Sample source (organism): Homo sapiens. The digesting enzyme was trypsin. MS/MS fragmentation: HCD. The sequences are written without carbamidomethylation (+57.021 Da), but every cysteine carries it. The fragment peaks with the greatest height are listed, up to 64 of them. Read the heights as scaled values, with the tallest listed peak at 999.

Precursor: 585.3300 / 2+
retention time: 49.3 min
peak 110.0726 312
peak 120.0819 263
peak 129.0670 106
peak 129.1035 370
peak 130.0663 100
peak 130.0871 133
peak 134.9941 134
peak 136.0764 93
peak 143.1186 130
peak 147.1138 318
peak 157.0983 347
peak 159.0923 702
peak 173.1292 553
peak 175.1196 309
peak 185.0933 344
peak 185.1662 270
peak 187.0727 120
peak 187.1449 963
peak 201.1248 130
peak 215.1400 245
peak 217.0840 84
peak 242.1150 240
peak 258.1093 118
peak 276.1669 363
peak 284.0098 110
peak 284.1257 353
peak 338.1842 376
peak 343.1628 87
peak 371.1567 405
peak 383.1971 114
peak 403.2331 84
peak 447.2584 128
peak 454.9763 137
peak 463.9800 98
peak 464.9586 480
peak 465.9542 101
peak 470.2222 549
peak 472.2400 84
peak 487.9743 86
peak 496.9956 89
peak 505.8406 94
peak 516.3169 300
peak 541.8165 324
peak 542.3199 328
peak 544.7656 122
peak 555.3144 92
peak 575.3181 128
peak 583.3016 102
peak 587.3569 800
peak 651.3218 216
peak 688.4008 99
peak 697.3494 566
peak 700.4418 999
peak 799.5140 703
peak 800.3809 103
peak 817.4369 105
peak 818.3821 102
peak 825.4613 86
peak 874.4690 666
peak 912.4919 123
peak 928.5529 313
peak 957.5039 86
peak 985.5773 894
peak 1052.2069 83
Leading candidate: SPGEVLALVQ(deam)R
Certainty: 0.90
Chemical formula: C51H88N14O17 | Bonds covered: 9 of 10 | Protein: HAUS augmin-like complex subunit 5 (HAUS5, O94927) | Position in protein: 417-427 | Taxon: Homo sapiens | Neutral mass: 1168.645 Da
What each peak is: 157.0983 a2 | 175.1196 y1 | 185.0933 b2 | 242.1150 b3 | 284.1257 internal PGE | 343.1628 a4 | 371.1567 b4 | 383.1971 internal PGEV | 403.2331 y3 | 470.2222 b5 | 516.3169 y4 | 541.8165 y10^2 | 542.3199 y10^2 isotope | 555.3144 a6 | 583.3016 b6 | 587.3569 y5 | 700.4418 y6 | 799.5140 y7 | 928.5529 y8 | 985.5773 y9